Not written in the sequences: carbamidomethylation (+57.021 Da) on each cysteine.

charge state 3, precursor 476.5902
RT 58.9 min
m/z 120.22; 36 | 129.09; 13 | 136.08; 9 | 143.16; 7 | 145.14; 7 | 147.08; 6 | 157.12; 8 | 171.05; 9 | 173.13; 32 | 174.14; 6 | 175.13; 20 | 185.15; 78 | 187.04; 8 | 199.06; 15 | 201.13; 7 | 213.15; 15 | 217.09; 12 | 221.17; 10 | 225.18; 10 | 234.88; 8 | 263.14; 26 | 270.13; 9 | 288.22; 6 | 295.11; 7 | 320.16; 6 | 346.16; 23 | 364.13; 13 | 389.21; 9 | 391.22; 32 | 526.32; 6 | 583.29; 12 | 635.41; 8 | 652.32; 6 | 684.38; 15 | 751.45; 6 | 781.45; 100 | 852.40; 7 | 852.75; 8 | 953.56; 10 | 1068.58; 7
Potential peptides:
#1 VIFDTAPTGHTLR - 0.99
Monoisotopic mass: 1426.7569 Da
Mass error: -5.7 ppm
Backbone bonds with an ion: 11 of 12
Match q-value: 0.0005
From protein: ArsA/GET3 Anion-transporting ATPase-like domain-containing protein (AB1Y20_023638, A0AB34JGU9)
Protein positions: 216-228
Organism: Prymnesium parvum
Precursor neutral mass: 1426.749 Da
Residues whose order the peaks leave open: V1-I2
Annotation:
  120.22 immonium F
  157.12 y1-H2O
  175.13 y1
  185.15 a2
  213.15 b2
  270.13 y2-H2O
  288.22 y2
  389.21 y3
  391.22 y7²⁺
  526.32 y4
  583.29 y5
  684.38 y6
  781.45 y7
  852.40 y8
  953.56 y9
  1068.58 y10

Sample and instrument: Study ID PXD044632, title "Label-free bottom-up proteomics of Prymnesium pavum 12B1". Origin (species): Prymnesium parvum. Sample conditions: strain: 12B1; material: lyophilized cell pellet; extract: tryptic peptides (urea/SDS lysate). Peptides were produced with trypsin as the protease. Run on Orbitrap Fusion, fragmented with HCD. Fragment masses are of low resolution, good to about 0.5 m/z.